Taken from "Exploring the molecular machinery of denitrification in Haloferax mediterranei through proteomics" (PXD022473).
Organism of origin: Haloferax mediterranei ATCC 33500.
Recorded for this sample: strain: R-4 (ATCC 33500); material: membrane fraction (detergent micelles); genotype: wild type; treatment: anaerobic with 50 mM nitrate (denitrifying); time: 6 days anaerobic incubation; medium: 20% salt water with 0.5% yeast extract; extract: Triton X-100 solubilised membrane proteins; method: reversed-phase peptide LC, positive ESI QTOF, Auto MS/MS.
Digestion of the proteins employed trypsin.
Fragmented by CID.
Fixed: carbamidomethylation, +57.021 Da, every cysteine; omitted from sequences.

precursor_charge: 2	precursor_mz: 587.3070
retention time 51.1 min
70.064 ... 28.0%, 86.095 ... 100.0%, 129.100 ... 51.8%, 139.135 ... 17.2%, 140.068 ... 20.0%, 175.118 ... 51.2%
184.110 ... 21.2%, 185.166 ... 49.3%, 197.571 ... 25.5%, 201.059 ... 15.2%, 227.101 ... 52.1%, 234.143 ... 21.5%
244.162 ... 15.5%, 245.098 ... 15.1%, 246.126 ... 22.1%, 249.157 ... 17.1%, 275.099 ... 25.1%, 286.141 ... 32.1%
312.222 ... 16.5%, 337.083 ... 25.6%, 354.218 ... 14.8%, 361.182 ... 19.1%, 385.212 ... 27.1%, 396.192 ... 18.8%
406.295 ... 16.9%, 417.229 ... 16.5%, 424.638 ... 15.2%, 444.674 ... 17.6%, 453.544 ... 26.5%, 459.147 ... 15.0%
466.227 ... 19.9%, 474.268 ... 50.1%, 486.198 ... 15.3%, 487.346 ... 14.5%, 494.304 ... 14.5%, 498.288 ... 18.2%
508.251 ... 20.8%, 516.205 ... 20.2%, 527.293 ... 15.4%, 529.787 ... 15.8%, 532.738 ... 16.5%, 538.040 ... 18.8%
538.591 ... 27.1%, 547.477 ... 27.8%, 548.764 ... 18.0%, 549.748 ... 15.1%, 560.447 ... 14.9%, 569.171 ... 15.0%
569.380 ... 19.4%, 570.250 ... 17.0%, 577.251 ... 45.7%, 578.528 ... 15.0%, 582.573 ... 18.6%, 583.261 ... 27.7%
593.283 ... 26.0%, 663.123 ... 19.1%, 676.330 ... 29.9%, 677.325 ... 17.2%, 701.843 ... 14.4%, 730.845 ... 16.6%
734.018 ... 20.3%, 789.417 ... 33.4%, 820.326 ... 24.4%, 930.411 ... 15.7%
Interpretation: GDLVLVTDEGR
ID confidence: 99%
Mods: none; Error: -3.6 ppm; Matched intensity: 23%; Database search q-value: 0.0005; From protein: Peptidase (sec11, I3R7T9); Residues: 55-65; Precursor neutral mass: 1172.599 Da
Labelled peaks:
175.118 y1
361.182 y3
577.251 y5
676.330 y6
789.417 y7
286.141 b3
385.212 b4
498.288 b5
86.095 immonium L/I